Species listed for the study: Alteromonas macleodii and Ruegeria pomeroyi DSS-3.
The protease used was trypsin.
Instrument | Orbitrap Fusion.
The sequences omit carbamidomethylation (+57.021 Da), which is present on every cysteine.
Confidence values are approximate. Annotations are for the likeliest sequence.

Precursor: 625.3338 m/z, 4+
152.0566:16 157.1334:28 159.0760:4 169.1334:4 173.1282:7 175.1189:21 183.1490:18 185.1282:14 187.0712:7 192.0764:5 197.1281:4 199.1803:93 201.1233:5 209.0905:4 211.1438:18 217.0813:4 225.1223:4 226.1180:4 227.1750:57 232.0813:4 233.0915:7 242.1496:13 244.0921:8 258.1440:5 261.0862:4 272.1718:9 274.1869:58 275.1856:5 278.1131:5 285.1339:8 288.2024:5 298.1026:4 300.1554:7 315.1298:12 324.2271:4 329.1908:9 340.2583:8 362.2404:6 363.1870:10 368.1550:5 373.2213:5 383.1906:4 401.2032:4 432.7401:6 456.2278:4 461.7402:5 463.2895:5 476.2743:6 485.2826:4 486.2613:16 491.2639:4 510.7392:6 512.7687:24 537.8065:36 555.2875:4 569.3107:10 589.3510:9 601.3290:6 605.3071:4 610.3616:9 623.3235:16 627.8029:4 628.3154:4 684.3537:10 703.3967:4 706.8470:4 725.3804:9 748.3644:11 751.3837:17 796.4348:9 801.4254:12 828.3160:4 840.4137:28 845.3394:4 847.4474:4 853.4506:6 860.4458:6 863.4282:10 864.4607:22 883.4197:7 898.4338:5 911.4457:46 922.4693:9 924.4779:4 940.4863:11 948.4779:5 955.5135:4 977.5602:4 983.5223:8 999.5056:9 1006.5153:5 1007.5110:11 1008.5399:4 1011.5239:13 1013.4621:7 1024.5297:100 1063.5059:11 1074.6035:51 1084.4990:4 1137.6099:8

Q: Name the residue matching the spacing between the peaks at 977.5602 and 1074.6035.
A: A residue mass of 97.0528, that of proline (P), matches the observed gap of 97.0433.

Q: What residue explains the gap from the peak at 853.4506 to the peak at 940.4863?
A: A residue mass of 87.0320, that of serine (S), matches the observed gap of 87.0357.

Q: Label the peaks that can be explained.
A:
- y1, 175.1189
- b2-NH3, 225.1223
- b2, 242.1496
- y2, 274.1869
- AQD internal, 315.1298
- PII internal, 324.2271
- DAVP internal, 383.1906
- y7^2, 432.7401
- b9-H2O^2, 461.7402
- b4, 485.2826
- y4, 486.2613
- y9^2, 537.8065
- y5-H2O, 605.3071
- y5, 623.3235
- b12^2, 627.8029
- y6, 751.3837
- b7, 796.4348
- y7-NH3, 847.4474
- b8, 853.4506
- y7, 864.4607
- b9-H2O, 922.4693
- b9, 940.4863
- y8, 977.5602
- a10, 983.5223
- y19^2, 1007.5110
- b10, 1011.5239
- y9, 1074.6035

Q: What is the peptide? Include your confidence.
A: IQSRPVDGSAQDAVPIIQHPDVR
Chance of being right: 99%

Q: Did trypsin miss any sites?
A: Missed sites: 0.

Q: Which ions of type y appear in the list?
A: y1, y2, y4, y5, y6, y7, y8, y9 and y19.

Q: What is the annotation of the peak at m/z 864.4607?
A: m/z 864.4607, ion y7, the last 7 residues (IQHPDVR), charge 1+.